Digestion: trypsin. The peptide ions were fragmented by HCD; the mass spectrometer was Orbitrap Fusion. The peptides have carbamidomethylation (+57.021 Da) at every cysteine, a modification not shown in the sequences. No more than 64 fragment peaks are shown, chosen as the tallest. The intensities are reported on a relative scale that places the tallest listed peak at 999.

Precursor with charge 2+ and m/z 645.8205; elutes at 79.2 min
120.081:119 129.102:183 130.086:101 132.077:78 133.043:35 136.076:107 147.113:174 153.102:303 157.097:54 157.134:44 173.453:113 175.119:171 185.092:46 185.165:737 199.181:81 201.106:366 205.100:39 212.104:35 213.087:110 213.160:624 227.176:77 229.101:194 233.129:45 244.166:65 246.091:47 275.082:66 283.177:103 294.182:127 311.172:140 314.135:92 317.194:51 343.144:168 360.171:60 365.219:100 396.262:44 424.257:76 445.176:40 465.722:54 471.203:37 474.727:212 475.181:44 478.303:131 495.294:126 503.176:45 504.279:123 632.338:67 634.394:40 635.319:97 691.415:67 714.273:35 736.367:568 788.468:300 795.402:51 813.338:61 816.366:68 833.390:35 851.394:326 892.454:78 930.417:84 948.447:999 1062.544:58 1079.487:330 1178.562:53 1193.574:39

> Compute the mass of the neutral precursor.
It is 1289.626 Da, since (m/z − 1.00728) × 2 gives that value.

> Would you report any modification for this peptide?
Modifications to report: none.

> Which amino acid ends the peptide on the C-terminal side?
Lysine [K].

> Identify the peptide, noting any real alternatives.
{"PMNCPGGVLAFK": "almost certain"}

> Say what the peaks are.
a2 201.106
y8 788.468
b2 229.101
y1-H2O 129.102
y1 147.113
b3 343.144
internal-PGGV 311.172
y4 478.303
y2 294.182
internal-PGGVLA 495.294
imm. F 120.081
y1-NH3 130.086
y3 365.219
internal-PGGVL 424.257
y7 691.415
b8 813.338
y10 1062.544
b4 503.176
a4 475.181
y6 634.394
y11 1193.574
internal-PGG 212.104
imm. C(cam) 133.043
b7 714.273